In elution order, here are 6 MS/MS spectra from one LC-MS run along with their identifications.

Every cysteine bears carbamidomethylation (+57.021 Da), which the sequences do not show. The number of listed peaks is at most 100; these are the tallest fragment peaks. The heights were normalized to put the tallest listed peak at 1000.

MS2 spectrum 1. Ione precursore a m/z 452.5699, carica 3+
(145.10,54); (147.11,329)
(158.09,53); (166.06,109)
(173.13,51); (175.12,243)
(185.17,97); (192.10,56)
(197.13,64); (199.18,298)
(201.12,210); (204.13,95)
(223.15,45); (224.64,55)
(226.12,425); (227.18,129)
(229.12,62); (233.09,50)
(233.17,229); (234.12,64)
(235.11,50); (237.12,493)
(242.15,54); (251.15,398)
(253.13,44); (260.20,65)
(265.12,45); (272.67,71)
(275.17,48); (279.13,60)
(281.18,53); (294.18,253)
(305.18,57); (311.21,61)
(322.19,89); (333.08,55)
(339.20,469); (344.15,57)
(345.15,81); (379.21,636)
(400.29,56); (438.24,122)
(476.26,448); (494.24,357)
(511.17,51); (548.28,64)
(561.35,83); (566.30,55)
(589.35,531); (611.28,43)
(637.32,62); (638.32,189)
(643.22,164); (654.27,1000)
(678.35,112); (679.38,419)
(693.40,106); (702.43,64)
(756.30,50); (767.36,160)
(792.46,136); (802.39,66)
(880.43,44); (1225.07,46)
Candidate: IHPQIICDGFR, secure, 99%
Chemical formula: C60H94N18O16S
Precursor neutral mass: 1354.688 Da
Fragment ions:
mz,ion
654.27,y5
379.21,y3
589.35,b5
339.20,int. PQI
476.26,b4
251.15,b2
494.24,y4
175.12,y1
767.36,y6
678.35,p 2+
322.19,y2
702.43,b6
333.08,int. CDG
158.09,y1-NH3
223.15,a2
880.43,y7

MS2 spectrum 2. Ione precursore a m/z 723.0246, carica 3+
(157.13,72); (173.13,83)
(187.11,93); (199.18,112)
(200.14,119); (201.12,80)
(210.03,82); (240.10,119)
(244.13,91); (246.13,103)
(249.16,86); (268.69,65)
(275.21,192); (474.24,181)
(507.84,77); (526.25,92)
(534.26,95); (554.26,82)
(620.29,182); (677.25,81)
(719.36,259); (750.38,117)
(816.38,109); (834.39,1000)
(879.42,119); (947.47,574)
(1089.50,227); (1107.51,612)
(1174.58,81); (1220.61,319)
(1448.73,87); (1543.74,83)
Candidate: EQIHLEEGGGGLIDVDDDKK, probable, 90%
Chemical formula: C91H147N25O36
Precursor neutral mass: 2166.052 Da
Fragment ions:
mz,ion
834.39,y7
1107.51,b11
947.47,y8
1220.61,b12
719.36,y6
1089.50,b11-H2O
275.21,y2
620.29,y5
474.24,y8 2+
879.42,b7
240.10,b2-H2O
750.38,b6
816.38,y7-H2O
187.11,y3-NH3 2+
244.13,y4-H2O 2+
1448.73,b14
554.26,b11 2+
1174.58,y11

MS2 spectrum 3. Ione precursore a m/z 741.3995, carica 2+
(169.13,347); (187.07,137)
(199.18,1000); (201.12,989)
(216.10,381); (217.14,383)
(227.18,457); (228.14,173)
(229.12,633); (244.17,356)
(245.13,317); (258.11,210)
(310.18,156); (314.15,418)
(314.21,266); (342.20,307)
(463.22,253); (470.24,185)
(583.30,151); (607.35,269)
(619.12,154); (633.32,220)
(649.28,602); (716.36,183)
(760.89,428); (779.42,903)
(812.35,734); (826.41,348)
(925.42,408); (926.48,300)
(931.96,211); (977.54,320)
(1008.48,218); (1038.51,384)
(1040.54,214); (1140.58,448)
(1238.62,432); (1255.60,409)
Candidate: DIIYEQIYSLPK, secure, 99%
Chemical formula: C70H108N14O21
Precursor neutral mass: 1480.784 Da
Fragment ions:
mz,ion
201.12,a2
229.12,b2
1140.58,y9
1238.62,b10
1038.51,b8
244.17,y2
977.54,y8
342.20,b3
607.35,y5
314.21,a3

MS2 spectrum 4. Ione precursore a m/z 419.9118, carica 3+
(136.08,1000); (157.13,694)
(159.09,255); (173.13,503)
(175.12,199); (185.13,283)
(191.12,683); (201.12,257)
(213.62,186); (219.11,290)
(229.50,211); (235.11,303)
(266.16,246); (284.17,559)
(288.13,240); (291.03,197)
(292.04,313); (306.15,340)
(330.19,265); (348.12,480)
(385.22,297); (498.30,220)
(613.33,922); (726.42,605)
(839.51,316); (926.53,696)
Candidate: IAFSLIDLTHK, secure, 99%
Chemical formula: C59H96N14O16
Precursor neutral mass: 1256.714 Da
Fragment ions:
mz,ion
613.33,y5
926.53,y8
157.13,a2
191.12,int. AF-CO
726.42,y6
284.17,y2
173.13,int. SL-CO
306.15,int. AFS
839.51,y7
235.11,int. FS
385.22,y3
219.11,int. AF
185.13,b2
201.12,int. SL
266.16,y2-H2O
498.30,y4

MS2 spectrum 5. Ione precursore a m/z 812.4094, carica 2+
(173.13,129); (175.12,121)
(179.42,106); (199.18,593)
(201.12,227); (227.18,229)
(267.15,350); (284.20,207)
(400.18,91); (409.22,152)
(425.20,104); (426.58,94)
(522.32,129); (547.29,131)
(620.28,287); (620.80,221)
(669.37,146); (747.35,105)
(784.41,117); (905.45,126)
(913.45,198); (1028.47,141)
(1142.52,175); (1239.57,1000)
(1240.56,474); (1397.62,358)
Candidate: ILGTPNDEDFLSFR, secure, 99%
Chemical formula: C73H110N18O24
Precursor neutral mass: 1622.804 Da
Fragment ions:
mz,ion
1239.57,y10
199.18,a2
1397.62,y12
620.28,y10 2+
227.18,b2
201.12,int. LS
284.20,b3
913.45,y7
1142.52,y9
409.22,y3
669.37,y5
1028.47,y8
173.13,int. LS-CO
175.12,y1
784.41,y6
747.35,y13-NH3 2+

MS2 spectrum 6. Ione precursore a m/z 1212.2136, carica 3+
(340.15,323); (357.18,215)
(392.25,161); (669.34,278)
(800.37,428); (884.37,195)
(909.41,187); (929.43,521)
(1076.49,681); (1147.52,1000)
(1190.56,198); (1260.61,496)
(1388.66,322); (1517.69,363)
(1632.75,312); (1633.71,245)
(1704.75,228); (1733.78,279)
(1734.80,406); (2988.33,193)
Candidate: QVEVSDNEEAADKEEEVTDEQLAFEMFEFAR, probable, 90%
Chemical formula: C155H232N38O61S
Precursor neutral mass: 3633.619 Da
Fragment ions:
mz,ion
1147.52,y9
1076.49,y8
929.43,y7
1260.61,y10
800.37,y6
1517.69,y12
340.15,b3-NH3
1388.66,y11
1632.75,y13
1733.78,y14
669.34,y5
357.18,b3
884.37,b8-NH3

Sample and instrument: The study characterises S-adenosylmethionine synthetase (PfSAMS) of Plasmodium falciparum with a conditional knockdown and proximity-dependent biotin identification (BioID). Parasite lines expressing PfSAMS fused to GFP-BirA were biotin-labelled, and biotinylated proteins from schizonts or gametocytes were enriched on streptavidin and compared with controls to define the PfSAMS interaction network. Recorded for this sample: organism: Plasmodium falciparum; strain: NF54; extract: streptavidin pull-down of biotinylated proteins; method: nanoLC-MS/MS Orbitrap Exploris 480 DDA positive mode. The digesting enzyme was trypsin. The method of fragmentation was HCD.